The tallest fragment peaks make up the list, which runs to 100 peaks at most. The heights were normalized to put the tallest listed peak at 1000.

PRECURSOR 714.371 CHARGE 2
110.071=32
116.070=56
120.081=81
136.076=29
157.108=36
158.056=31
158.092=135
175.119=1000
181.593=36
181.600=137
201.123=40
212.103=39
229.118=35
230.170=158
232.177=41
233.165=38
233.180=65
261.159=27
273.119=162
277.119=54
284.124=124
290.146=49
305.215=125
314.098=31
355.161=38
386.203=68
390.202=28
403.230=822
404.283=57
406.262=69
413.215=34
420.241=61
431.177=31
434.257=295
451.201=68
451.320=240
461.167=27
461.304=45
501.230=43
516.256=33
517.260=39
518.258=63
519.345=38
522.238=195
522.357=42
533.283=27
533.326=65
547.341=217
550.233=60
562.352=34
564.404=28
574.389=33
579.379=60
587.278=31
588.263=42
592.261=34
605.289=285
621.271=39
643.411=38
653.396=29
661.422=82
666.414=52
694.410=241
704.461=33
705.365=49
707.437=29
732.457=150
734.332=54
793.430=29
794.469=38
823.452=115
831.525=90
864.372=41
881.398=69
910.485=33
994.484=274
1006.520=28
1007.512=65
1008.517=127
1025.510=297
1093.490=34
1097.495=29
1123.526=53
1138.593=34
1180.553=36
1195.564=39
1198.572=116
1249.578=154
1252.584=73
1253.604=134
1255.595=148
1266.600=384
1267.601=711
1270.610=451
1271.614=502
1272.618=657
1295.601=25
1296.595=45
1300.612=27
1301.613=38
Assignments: y1 = 175.119, y2 = 290.146, y3 = 403.230, y4 = 518.258, y5 = 605.289, y6 = 734.332, y7 = 881.398, y8 = 994.484, b1 = 434.257, b2 = 547.341, b3 = 694.410, b4 = 823.452, b5 = 910.485, b6 = 1025.510, b7 = 1138.593, y1-H2O = 157.108, y1-NH3 = 158.092, y2-NH3 = 273.119, y3-NH3 = 386.203, y4-NH3 = 501.230, y5-H2O = 587.278, y5-NH3 = 588.263, y7-NH3 = 864.372, a1 = 406.262, a2 = 519.345, a3 = 666.414, prec-H2O++ = 705.365, int DL-CO = 201.123, int DL = 229.118, int LF-CO = 233.165, int LF = 261.159, int FE = 277.119, int LFE = 390.202, int SDLD = 431.177, imm(F) = 120.081, intact tag = 305.215
Possible sequences: {"[+304.2071]-ELFESDLDR": 0.99}
Mods: a TMTpro tag on the N-terminus; Chemical formula: C56[13C]7H99N13[15N]2O22; Monoisotopic mass: 1426.7265 Da; Share of listed intensity explained: 44%; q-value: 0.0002; Order taken from the database: none

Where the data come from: Source species: Mus musculus. Recorded for this sample: material: liver; mixed channels: liver from 8 mouse strains (129S1/SvImJ, A/J, C57BL/6J, CAST/EiJ, NOD/ShiLtJ, NZO/HlLtJ, PWK/PhJ, WSB/EiJ). Digestion enzyme: trypsin. Measured on Orbitrap Eclipse (HCD).